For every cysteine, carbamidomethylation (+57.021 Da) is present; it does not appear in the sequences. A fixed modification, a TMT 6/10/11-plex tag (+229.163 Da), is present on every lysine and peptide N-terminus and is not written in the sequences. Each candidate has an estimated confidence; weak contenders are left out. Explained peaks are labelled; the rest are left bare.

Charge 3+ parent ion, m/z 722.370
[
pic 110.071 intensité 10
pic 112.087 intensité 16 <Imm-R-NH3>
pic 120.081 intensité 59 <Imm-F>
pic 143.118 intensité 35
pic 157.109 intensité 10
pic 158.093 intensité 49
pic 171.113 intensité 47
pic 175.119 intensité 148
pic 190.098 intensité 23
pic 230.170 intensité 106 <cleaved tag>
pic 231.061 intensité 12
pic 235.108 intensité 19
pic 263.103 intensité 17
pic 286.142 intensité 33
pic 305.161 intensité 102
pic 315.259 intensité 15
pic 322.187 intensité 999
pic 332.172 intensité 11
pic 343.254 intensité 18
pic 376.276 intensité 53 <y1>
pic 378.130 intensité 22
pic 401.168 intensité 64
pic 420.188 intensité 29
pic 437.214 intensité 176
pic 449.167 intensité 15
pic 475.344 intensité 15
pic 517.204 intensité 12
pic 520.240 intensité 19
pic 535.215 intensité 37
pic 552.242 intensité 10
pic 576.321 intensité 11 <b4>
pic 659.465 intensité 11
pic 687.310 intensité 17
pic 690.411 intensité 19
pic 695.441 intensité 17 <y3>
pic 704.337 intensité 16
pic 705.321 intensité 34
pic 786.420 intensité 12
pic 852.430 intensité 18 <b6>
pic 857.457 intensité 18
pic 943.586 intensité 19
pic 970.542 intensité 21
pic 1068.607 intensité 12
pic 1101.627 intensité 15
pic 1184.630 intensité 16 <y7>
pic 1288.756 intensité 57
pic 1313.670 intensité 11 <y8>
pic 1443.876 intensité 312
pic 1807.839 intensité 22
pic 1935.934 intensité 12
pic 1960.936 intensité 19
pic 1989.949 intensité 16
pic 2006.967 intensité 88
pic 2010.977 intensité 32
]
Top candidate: STASFEELCSEYRK
Certainty: fairly high
Molecular formula: C88[13C]8H151N21[15N]2O31S | Cleavages seen: 5 of 13 | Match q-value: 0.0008 | Protein: Serine protease inhibitor Kazal-type 5 (SPINK5, Q9NQ38) | Residues: 429-442 | Species: Homo sapiens | Neutral mass: 2164.088 Da | Residues whose order the peaks leave open: S1-S4, F5-E6, L8-E11, Y12-R13

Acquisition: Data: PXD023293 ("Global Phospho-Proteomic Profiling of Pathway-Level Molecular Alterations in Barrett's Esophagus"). The biological material was derived from Homo sapiens. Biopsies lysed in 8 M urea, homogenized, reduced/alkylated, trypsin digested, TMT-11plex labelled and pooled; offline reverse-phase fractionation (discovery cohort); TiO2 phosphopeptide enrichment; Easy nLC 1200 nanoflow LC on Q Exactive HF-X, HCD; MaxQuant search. The sample: material: esophageal biopsy; multiplexed: Barrett's esophagus, paired adjacent normal and non-Barrett's control biopsies. The digesting enzyme was trypsin. The mass spectrometer used for acquisition was Q Exactive HF-X. Fragment m/z values are singly charged equivalents where a charge could be assigned, and as recorded otherwise.